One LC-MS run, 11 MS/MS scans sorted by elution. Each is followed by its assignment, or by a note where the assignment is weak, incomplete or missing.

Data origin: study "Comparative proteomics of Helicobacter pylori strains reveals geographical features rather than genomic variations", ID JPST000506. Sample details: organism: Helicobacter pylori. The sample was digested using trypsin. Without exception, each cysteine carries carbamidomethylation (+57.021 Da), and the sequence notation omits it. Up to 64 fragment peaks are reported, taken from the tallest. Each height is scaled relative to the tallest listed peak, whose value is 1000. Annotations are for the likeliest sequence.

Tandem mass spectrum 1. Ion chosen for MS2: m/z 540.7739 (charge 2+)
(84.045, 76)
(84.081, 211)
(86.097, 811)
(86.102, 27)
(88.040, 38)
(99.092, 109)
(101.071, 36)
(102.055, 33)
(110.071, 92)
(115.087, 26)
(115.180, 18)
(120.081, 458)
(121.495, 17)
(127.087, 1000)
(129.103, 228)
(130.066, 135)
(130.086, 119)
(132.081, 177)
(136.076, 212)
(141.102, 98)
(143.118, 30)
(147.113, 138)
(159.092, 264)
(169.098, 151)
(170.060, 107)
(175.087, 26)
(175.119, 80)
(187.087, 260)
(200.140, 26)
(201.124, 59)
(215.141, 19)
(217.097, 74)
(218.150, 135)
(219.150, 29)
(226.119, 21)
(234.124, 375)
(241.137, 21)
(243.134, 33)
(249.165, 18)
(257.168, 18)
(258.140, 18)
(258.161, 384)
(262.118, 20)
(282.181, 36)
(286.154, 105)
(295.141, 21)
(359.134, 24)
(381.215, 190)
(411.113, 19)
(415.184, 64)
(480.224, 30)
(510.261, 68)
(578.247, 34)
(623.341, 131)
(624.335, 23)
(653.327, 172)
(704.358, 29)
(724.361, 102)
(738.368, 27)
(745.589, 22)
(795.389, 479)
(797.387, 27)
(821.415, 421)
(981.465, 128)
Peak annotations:
ion	m/z
immonium E-H2O	84.045
immonium K-NH3	84.081
immonium L/I	86.097
immonium D	88.040
immonium E	102.055
y1-H2O	129.103
y1-NH3	130.086
immonium Y	136.076
y1	147.113
immonium W	159.092
y2-H2O	200.140
y2-NH3	201.124
y2	218.150
a2	258.161
b2	286.154
int. WGD	359.134
y3	381.215
int. GDIE	415.184
y4	510.261
y5	623.341
y6	738.368
y7	795.389
y8	981.465
What it could be:
1. VWGDIEYAK [99%]
Mass error: +4.1 ppm
Intensity explained: 47%
Bonds covered: 8 of 8

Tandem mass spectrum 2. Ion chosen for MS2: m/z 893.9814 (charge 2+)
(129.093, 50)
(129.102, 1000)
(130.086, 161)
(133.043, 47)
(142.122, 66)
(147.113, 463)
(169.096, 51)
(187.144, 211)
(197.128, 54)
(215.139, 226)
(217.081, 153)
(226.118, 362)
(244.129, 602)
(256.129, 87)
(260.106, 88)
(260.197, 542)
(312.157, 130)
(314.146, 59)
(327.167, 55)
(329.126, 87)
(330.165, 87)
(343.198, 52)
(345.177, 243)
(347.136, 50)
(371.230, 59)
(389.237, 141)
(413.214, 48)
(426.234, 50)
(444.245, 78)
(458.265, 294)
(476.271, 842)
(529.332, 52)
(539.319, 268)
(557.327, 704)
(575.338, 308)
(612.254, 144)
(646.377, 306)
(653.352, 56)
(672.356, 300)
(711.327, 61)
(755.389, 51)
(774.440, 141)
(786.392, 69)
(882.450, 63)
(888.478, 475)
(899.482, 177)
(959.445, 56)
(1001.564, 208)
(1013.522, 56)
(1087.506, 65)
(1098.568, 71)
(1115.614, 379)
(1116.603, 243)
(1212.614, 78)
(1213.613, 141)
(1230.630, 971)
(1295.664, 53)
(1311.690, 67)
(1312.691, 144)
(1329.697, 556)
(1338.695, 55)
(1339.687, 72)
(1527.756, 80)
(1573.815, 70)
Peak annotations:
ion	m/z
y1-H2O	129.102
y1-NH3	130.086
y1	147.113
a2	187.144
b2-H2O	197.128
b2	215.139
int. TD	217.081
int. DK	244.129
y2	260.197
b3-H2O	312.157
int. NQA	314.146
int. TDK-H2O	327.167
b3	330.165
int. DKV	343.198
int. TDK	345.177
y3-H2O	371.230
y3	389.237
int. NQAV	413.214
int. TDKV	444.245
b4	458.265
y4	476.271
a5	529.332
b5-H2O	539.319
b5	557.327
y5	575.338
y6	646.377
b6	672.356
y7	774.440
b7	786.392
b8-NH3	882.450
y8	888.478
b8	899.482
y9	1001.564
b9	1013.522
y10-NH3	1098.568
y10	1115.614
b11	1212.614
y11-NH3	1213.613
y11	1230.630
b12	1311.690
y12	1329.697
b14	1527.756
What it could be:
1. ITDKVDNLNQAVSEIK [99%]
Mass error: +0.6 ppm
Intensity explained: 85%
Bonds covered: 14 of 15
From protein: Cag pathogenicity island protein (cagA, Q9RF16)

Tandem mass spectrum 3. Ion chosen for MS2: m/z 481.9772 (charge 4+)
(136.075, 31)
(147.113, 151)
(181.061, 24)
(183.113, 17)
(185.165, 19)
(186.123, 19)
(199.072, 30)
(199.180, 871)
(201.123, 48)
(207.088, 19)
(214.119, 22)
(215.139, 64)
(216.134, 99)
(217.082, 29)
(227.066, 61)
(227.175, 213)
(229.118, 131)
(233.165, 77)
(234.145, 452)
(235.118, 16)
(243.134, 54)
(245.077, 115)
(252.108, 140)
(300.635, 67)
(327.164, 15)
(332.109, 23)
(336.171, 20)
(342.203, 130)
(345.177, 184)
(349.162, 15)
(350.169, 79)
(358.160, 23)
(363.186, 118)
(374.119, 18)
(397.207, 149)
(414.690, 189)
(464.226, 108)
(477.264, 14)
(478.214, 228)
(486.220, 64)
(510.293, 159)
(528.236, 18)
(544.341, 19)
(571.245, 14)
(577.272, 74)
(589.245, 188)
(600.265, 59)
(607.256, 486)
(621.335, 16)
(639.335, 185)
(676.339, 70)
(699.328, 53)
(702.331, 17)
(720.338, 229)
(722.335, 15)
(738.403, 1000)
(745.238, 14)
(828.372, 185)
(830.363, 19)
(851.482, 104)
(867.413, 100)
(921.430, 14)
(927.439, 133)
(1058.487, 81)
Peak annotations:
ion	m/z
y1	147.113
int. NV-CO	186.123
int. ES-H2O	199.072
int. VE-CO	201.123
int. NV	214.119
int. LE-CO	215.139
y2-H2O	216.134
int. ES	217.082
int. ED-H2O	227.066
int. VE	229.118
y2	234.145
int. PH	235.118
int. LE	243.134
int. ED	245.077
b2	252.108
b5++	300.635
int. DES	332.109
y3-H2O	345.177
b3	349.162
b6++	350.169
int. LED	358.160
y3	363.186
int. EDE	374.119
b7++	414.690
b8++	464.226
y4	478.214
b4	486.220
int. PHNVE	577.272
y5-H2O	589.245
b5	600.265
y5	607.256
int. PHNVEV	676.339
b6	699.328
y6-H2O	702.331
y6	720.338
b7	828.372
y7	867.413
b8	927.439
b9	1058.487
What it could be:
1. HNPHNVEVMFLEDESK [99%]
Mass error: +0.6 ppm
Intensity explained: 57%
Bonds covered: 14 of 15
From protein: HugZ family heme oxygenase (HG562_01845, A0AAE7TS34)
Apparently also in the isolation window: LIVELYSK, charge 2, m/z 482.79; its peaks: b2 227.175, y3 397.207, y4 510.293, y5 639.335, y6 738.403, y7 851.482

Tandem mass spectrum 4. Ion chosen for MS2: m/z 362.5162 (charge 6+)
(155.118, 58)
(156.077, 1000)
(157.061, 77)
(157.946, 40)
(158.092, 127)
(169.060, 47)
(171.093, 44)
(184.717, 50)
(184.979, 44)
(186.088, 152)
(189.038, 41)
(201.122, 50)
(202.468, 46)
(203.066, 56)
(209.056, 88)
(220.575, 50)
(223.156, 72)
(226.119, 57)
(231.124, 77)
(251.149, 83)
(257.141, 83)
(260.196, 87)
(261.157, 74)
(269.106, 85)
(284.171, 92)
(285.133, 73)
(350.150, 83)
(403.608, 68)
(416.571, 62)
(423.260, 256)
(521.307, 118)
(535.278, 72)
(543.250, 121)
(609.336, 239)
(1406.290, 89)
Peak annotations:
ion	m/z
y1	156.077
a2	158.092
b2-NH3	169.060
b2	186.088
int. LS	201.122
int. HL-CO	223.156
int. HL	251.149
y7+++	257.141
int. MH	269.106
y2	284.171
int. HF	285.133
int. HLHF	535.278
y5	543.250
What it could be:
1. NAGQEVMHLHFHILSGDKH [90%]
Mass error: -0.1 ppm
Intensity explained: 53%
Bonds covered: 5 of 18
From protein: Uncharacterized HIT-like protein HP_0404 (HP_0404, P64382)

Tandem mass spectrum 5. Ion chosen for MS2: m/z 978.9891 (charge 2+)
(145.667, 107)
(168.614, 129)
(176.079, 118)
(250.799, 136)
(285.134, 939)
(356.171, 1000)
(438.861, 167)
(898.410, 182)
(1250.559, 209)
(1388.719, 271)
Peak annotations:
ion	m/z
b2	285.134
b3	356.171
What it could be:
1. FHALTSHDAIAYAHGAFK [60%]
2. something else [40%]

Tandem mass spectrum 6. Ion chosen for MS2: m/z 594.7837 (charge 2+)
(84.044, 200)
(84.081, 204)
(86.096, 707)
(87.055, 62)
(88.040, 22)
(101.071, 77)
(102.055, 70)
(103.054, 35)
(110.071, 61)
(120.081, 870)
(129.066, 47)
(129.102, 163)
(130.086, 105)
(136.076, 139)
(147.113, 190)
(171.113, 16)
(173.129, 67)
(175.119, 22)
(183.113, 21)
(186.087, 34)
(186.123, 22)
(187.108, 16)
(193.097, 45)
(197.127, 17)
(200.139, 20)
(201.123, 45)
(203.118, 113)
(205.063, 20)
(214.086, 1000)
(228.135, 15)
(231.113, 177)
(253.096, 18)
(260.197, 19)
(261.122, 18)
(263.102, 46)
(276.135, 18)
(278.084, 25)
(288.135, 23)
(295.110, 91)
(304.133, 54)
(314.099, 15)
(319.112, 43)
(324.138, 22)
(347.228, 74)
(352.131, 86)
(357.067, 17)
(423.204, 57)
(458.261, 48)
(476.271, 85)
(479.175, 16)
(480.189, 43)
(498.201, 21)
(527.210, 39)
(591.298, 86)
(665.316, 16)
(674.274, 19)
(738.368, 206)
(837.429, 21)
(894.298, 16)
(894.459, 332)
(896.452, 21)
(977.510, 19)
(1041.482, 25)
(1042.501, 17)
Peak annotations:
ion	m/z
immonium E-H2O	84.044
immonium K-NH3	84.081
immonium L/I	86.096
immonium D	88.040
immonium E	102.055
immonium F	120.081
y1-H2O	129.102
y1-NH3	130.086
y1	147.113
int. SL-CO	173.129
int. SL-H2O	183.113
int. SL	201.123
int. M[Oxidation]G	205.063
b2-CH4SO	231.113
y2	260.197
int. FD	263.102
b3-CH4SO	288.135
b2	295.110
int. M[Oxidation]GV	304.133
a3	324.138
y3	347.228
b3	352.131
y4-H2O	458.261
y4	476.271
int. FDES	479.175
y5	591.298
y6	738.368
y7	837.429
y8	894.459
y9	1041.482
What it could be:
1. FM[Oxidation]GVFDESLK [99%]
Mass error: -0.3 ppm
Intensity explained: 65%
Bonds covered: 9 of 9

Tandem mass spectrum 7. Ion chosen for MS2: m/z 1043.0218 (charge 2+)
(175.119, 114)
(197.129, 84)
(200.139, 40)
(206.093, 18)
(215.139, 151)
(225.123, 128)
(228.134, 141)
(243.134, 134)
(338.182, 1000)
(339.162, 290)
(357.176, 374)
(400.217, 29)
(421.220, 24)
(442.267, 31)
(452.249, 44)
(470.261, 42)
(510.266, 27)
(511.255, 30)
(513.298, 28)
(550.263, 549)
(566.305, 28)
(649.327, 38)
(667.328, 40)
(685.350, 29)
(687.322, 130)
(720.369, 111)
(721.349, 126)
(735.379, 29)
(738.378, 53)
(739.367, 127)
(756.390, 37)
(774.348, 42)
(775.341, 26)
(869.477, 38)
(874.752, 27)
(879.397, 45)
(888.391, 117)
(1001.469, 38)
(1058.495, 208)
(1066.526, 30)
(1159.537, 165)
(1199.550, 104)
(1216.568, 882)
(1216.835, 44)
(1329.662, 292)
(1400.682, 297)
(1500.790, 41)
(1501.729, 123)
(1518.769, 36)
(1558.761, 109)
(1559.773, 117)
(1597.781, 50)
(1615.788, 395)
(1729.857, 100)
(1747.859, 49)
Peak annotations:
ion	m/z
y1	175.119
int. LN-CO	200.139
a2	215.139
b2-H2O	225.123
int. LN	228.134
b2	243.134
y2	338.182
b3-H2O	339.162
b3	357.176
a4	442.267
b4-H2O	452.249
b4	470.261
b5-NH3	510.266
y4	550.263
b6-H2O	566.305
b7-H2O	667.328
b7	685.350
y5	687.322
b8-H2O	738.378
b8-NH3	739.367
b8	756.390
y6	774.348
b9	869.477
y7	888.391
y8	1001.469
y9	1058.495
y10	1159.537
y11-NH3	1199.550
y11	1216.568
y12	1329.662
y13	1400.682
y14	1501.729
b16-NH3	1518.769
y15	1558.761
y15 isotope	1559.773
y16-H2O	1597.781
y16	1615.788
b18-H2O	1729.857
b18	1747.859
What it could be:
1. ELNLGGTAIGTGINSHPDYR [99%]
Mass error: +0.2 ppm
Intensity explained: 90%
Bonds covered: 17 of 19
From protein: Aspartate ammonia-lyase (aspA, P56149)

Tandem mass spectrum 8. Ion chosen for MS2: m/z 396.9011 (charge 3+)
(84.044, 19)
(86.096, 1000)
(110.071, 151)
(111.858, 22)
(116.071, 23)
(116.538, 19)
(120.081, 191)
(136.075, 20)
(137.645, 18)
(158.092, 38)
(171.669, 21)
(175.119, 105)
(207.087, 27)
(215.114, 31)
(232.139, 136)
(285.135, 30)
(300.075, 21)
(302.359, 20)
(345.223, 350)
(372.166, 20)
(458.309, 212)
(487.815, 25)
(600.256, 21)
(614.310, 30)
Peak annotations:
ion	m/z
immonium L/I	86.096
immonium H	110.071
immonium F	120.081
y1-NH3	158.092
y1	175.119
y2-NH3	215.114
y2	232.139
int. FH	285.135
y3	345.223
int. FHS	372.166
y4	458.309
b5-H2O	614.310
What it could be:
1. LFHSFVILGR [90%]
Mass error: -0.0 ppm
Intensity explained: 90%
Bonds covered: 4 of 9
From protein: Aspartate ammonia-lyase (aspA, P56149)

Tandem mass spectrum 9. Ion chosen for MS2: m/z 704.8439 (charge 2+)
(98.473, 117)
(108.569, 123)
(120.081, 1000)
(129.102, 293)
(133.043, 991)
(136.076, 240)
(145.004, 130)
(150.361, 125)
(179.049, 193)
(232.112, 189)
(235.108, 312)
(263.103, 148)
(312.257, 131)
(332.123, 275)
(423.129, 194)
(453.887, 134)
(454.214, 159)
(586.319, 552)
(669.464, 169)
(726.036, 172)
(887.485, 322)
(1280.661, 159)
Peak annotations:
ion	m/z
immonium F	120.081
y1-H2O	129.102
immonium C(cam)	133.043
a2	235.108
b2	263.103
b3	423.129
y5	586.319
y8	887.485
What it could be:
1. DFCVSITPDNLK [90%]
Mass error: +2.0 ppm
Intensity explained: 62%
Bonds covered: 4 of 11
From protein: Lon protease (lon, Q9ZJL3)

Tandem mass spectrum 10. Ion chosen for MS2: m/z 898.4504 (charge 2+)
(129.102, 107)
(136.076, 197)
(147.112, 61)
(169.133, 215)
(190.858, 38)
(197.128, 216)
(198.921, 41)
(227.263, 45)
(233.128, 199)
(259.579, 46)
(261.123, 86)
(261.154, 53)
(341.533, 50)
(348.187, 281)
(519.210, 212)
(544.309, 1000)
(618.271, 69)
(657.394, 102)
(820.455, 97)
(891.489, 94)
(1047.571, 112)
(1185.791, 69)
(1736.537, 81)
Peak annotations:
ion	m/z
y1-H2O	129.102
immonium Y	136.076
y1	147.112
a2	169.133
b2	197.128
int. PY-CO	233.128
int. PY	261.123
y2	261.154
y3	348.187
int. PYEE	519.210
y5	544.309
b5	618.271
y6	657.394
y7	820.455
y8	891.489
y10	1047.571
What it could be:
1. VPYEEMGVAYIPVSNK [99%]
Mass error: +0.0 ppm
Intensity explained: 89%
Bonds covered: 10 of 15

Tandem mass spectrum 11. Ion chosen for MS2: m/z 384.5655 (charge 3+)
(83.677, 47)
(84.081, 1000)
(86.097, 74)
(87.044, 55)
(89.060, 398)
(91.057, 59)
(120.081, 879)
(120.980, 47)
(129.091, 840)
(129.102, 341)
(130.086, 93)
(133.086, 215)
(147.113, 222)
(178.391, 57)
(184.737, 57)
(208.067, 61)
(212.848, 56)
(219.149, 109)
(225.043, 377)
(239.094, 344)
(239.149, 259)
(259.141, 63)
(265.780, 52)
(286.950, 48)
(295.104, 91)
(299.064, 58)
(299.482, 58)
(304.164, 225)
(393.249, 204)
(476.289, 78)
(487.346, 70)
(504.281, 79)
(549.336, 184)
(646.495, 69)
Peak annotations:
ion	m/z
immonium K-NH3	84.081
immonium L/I	86.097
immonium F	120.081
y1-H2O	129.102
y1-NH3	130.086
y1	147.113
int. FVG	304.164
y3	393.249
a4	476.289
b4	504.281
y5	549.336
What it could be:
1. KLDFVGVFVK [90%]
Mass error: -0.3 ppm
Intensity explained: 49%
Bonds covered: 4 of 9
From protein: Tryptophan biosynthesis protein TrpCF (trpC, O25867)